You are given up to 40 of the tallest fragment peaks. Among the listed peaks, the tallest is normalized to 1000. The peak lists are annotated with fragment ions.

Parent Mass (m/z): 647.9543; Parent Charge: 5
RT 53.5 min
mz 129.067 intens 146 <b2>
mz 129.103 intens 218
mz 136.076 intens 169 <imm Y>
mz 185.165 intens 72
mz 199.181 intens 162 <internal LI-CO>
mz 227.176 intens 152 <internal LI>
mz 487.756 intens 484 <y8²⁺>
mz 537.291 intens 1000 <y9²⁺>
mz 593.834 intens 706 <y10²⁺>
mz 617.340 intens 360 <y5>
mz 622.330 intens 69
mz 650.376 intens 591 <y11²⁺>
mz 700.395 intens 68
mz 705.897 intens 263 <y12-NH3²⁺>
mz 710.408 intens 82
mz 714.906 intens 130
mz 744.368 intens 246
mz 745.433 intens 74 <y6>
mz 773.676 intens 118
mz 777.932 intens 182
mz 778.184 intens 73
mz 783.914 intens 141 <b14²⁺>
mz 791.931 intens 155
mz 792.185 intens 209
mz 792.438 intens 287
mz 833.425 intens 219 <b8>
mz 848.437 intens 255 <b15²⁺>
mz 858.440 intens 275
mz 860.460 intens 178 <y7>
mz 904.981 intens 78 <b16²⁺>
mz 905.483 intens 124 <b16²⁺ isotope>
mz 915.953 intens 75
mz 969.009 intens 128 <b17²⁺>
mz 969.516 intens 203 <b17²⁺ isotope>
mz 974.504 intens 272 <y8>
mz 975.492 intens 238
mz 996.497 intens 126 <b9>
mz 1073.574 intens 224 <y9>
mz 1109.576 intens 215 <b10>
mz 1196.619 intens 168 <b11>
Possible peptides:
* AGSGLRQYYLSKIEELQLIVNDKSQNLR | near certain
Formula: C142H235N41O45
Monoisotopic mass: 3234.7361 Da
Precursor mass error: -0.3 ppm
Share of listed intensity explained: 72%
Species: Homo sapiens
Measured neutral mass: 3234.735 Da

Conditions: The sample was obtained from Homo sapiens. Digestion enzyme: trypsin. MS/MS fragmentation: HCD.